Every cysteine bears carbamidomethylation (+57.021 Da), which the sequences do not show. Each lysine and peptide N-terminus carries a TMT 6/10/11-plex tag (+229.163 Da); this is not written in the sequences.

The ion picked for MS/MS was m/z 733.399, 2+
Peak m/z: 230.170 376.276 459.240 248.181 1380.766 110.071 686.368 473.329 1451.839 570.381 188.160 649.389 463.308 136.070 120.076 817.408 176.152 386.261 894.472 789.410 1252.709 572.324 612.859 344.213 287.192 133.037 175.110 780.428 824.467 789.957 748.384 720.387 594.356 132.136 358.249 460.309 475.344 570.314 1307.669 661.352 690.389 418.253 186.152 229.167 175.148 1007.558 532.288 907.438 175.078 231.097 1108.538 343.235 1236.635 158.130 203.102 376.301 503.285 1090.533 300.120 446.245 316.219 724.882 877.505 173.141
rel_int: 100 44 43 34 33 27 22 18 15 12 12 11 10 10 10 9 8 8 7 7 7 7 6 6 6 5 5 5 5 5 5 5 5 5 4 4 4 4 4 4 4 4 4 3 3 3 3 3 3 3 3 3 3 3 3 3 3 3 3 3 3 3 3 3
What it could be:
* NDINMWSK	almost certain
Modified residues: only the fixed ones; Monoisotopic mass: 1464.7801 Da; Taxon: Homo sapiens; Precursor neutral mass: 1464.783 Da; Residues the ladder does not order: none
Ion assignments:
- tag ion, 230.170
- a1, 316.219
- b1, 344.213
- y1, 376.276
- b2, 459.240
- y2, 463.308
- b3, 572.324
- y3, 649.389
- b4, 686.368
- precursor-NH3++, 724.882
- y4, 780.428
- a5, 789.410
- b5, 817.408
- y5, 894.472
- y6, 1007.558

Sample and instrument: Biological source: Homo sapiens. Conditions of this sample: material: secretome (cell culture supernatant). Enzyme: trypsin. Note that the instrument was Q Exactive.